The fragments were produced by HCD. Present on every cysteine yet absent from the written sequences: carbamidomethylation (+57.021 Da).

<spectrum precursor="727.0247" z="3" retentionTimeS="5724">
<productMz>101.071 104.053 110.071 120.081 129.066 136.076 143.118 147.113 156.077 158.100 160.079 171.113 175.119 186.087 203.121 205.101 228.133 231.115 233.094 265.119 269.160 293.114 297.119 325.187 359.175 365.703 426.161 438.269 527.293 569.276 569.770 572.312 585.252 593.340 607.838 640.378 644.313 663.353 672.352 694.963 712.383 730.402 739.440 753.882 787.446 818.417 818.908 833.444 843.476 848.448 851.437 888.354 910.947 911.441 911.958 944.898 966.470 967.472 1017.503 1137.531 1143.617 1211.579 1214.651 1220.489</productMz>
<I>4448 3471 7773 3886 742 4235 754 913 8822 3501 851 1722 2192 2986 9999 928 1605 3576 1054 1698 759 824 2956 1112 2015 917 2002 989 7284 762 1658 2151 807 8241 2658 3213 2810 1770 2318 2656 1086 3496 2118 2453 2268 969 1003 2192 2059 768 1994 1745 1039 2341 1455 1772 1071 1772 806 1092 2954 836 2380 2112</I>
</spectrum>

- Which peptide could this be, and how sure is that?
  MVQGQEYEAGGSVIHPLNLH (99%)

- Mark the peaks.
  156.077 -> y1, 269.160 -> y2, 593.340 -> y5, 730.402 -> y6, 365.703 -> y6^2, 843.476 -> y7, 1143.617 -> y11, 572.312 -> y11^2, 1214.651 -> y12, 607.838 -> y12^2, 672.352 -> y13^2, 753.882 -> y14^2, 818.417 -> y15^2, 910.947 -> y17^2, 231.115 -> b2, 359.175 -> b3, 663.353 -> y13-H2O^2, 966.470 -> y18-NH3^2, 1220.489 -> b12-NH3, 203.121 -> a2, 129.066 -> int(AG), 186.087 -> int(QG), 228.133 -> int(VQ), 265.119 -> int(EY-CO), 293.114 -> int(EY), 325.187 -> int(PLN), 438.269 -> int(PLNL), 101.071 -> imm(Q), 104.053 -> imm(M), 110.071 -> imm(H), 136.076 -> imm(Y)

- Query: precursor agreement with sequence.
  The m/z should be 727.0249 in theory, so the error is -0.2 ppm.

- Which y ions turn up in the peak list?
  y1, y2, y5, y6, y7, y11, y12, y13, y14, y15 and y17.

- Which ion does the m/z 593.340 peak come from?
  mz=593.340; ion=y5; description=the last 5 residues (PLNLH), charge 1+